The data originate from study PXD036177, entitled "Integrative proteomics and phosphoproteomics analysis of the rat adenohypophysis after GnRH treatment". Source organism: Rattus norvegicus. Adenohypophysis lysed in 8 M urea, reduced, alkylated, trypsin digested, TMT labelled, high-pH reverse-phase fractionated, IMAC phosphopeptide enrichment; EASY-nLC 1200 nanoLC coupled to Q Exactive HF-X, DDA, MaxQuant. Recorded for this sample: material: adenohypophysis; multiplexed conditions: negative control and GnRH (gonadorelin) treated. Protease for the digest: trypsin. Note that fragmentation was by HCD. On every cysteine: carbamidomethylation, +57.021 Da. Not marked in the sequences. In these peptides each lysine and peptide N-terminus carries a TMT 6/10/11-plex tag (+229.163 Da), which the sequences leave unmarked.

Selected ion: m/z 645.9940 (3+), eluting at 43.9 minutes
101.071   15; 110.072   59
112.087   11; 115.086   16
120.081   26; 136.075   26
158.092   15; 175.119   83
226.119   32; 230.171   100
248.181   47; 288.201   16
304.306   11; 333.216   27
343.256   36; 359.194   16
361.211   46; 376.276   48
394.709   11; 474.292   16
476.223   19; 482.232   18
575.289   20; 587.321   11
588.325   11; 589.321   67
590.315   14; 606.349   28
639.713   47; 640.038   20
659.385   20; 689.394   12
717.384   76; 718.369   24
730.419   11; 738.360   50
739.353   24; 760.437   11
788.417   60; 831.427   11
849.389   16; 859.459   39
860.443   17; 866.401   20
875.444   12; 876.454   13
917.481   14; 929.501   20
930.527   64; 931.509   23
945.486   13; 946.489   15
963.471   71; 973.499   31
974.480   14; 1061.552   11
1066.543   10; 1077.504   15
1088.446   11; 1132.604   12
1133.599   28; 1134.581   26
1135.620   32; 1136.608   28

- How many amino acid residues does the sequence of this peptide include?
  Number of residues: 14.

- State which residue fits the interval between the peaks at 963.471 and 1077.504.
  A difference of 114.033 is observed; it matches asparagine (N), residue mass 114.043.

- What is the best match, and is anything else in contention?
  IMDQAANPQYVWDR [confident]

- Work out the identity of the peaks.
  m/z 101.071: immonium Q
m/z 112.087: immonium R-NH3
m/z 136.075: immonium Y
m/z 158.092: y(1)-NH3
m/z 175.119: y(1)
m/z 230.171: cleaved tag
m/z 343.256: b(1)
m/z 474.292: b(2)
m/z 476.223: y(3)
m/z 482.232: y(7)²⁺
m/z 575.289: y(4)
m/z 589.321: b(3)
m/z 717.384: b(4)
m/z 738.360: y(5)
m/z 788.417: b(5)
m/z 849.389: y(6)-NH3
m/z 859.459: b(6)
m/z 866.401: y(6)
m/z 963.471: y(7)
m/z 973.499: b(7)
m/z 1077.504: y(8)

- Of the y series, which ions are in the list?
  y1, y3, y4, y5, y6, y7 and y8.